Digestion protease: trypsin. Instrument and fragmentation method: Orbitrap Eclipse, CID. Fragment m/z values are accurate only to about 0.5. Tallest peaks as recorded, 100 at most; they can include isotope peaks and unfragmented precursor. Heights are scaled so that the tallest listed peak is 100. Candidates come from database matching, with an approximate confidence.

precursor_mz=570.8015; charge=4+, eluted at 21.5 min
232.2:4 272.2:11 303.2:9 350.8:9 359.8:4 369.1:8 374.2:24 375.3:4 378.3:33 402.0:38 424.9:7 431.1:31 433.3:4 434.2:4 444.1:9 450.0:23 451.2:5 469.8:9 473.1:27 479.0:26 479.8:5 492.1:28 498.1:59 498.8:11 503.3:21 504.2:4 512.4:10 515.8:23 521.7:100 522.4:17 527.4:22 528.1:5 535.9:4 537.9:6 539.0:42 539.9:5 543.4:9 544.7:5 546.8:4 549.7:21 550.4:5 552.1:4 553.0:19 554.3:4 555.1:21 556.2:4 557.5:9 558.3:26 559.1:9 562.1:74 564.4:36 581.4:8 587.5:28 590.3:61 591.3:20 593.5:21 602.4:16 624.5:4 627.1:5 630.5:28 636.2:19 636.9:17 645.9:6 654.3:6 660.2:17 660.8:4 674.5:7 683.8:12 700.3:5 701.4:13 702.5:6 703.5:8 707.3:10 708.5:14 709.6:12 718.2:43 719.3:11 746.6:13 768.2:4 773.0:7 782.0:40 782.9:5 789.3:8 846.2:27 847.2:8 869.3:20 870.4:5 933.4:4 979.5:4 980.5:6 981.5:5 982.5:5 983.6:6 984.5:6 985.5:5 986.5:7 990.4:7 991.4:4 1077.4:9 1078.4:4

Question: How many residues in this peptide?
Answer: Residues: 17.

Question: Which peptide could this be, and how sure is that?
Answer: {"(tmtpro)-EK(tmtpro)EHASGSGAQSEAAGR": "99%"}

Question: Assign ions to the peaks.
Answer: y2 at 232.2 | y3 at 303.2 | y4 at 374.2 | y4 isotope at 375.3 | b1 at 434.2 | b9+++ or b3++ at 498.1 | y5 at 503.3 | y5 isotope at 504.2 | b10+++ at 521.7 | y12++ at 539.0 | b11+++ at 564.4 | y6 at 590.3 | y6 isotope at 591.3 | b12+++ or b5-H2O++ at 593.5 | b5++ at 602.4 | b14+++ at 660.2 | y7-H2O at 700.3 | y7-NH3 at 701.4 | y7-NH3 isotope at 702.5 | y7 or b8++ at 718.2 | b9++ at 746.6 | b10++ at 782.0 | y8 at 789.3 | b11++ or y9 at 846.2 | y10 at 933.4 | y11 at 990.4 | y11 isotope at 991.4 | y12 at 1077.4 | y12 isotope at 1078.4